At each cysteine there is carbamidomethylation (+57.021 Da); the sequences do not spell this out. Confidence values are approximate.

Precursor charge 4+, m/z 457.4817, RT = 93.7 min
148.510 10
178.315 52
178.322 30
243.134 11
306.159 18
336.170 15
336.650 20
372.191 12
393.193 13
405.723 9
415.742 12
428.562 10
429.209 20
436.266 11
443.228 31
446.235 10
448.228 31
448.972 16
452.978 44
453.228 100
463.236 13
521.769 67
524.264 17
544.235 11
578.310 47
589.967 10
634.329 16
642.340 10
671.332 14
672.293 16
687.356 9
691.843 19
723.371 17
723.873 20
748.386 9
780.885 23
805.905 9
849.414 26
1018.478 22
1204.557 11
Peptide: SNNLDQLTDWLKDHK (confident)
Formula: C79H123N23O27
Monoisotopic mass: 1825.8959 Da
Precursor mass error: +1.0 ppm
Intensity explained: 60%
Measured neutral mass: 1825.898 Da
Stretches of unproven order: S1-N3, L11-K12
Assignments: 521.769 (y8 2+) | 578.310 (y9 2+) | 642.340 (y10 2+) | 428.562 (y10 3+) | 405.723 (z6 2+) | 463.236 (z7 2+) | 634.329 (z10 2+) | 691.843 (z11 2+) | 748.386 (z12 2+) | 429.209 (b4) | 544.235 (b5) | 672.293 (b6) | 446.235 (c4) | 1018.478 (c9) | 1204.557 (c10) | 723.371 (c12 2+) | 780.885 (c13 2+) | 849.414 (c14 2+) | 452.978 (precursor-H2O 4+) | 453.228 (precursor-NH3 4+) | 723.873 (c12 2+ isotope)

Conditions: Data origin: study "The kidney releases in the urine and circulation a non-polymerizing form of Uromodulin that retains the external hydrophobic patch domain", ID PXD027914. Enzyme used for proteolysis: trypsin. Method used for fragmentation: EThcD.